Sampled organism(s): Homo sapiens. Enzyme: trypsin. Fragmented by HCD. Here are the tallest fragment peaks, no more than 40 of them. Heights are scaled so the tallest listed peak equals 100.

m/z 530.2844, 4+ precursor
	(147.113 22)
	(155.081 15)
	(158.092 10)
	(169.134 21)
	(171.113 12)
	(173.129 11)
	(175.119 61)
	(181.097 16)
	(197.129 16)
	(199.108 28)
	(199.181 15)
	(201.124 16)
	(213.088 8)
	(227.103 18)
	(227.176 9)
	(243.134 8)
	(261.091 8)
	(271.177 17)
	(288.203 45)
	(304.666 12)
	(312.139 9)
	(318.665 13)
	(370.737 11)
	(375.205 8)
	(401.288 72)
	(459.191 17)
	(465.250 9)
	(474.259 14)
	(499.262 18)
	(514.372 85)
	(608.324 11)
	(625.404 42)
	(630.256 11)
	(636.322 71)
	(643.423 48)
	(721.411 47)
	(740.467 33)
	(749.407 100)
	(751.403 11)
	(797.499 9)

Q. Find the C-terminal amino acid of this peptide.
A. R = arginine.

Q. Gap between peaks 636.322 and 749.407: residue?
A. The spacing comes out at 113.085. That corresponds to leucine or isoleucine (L/I), residue mass 113.084.

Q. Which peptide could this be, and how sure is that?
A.
1. DRNLHIPTMENGPELILR, probability 0.99

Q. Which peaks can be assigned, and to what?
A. 155.081 = internal GP | 158.092 = y1-NH3 | 171.113 = internal PT-CO | 175.119 = y1 | 181.097 = internal PT-H2O | 199.108 = internal PT | 199.181 = internal LI-CO | 227.103 = internal PE | 227.176 = internal LI | 243.134 = internal EL | 261.091 = internal ME | 271.177 = y2-NH3 | 288.203 = y2 | 318.665 = b5 2+ | 370.737 = y6 2+ | 375.205 = b6 2+ | 401.288 = y3 | 459.191 = internal PTME | 465.250 = b8-H2O 2+ | 474.259 = b8 2+ | 499.262 = b4 | 514.372 = y4 | 608.324 = a5 | 625.404 = y5-H2O | 630.256 = internal PTMENG | 636.322 = b5 | 721.411 = a6 | 740.467 = y6 | 749.407 = b6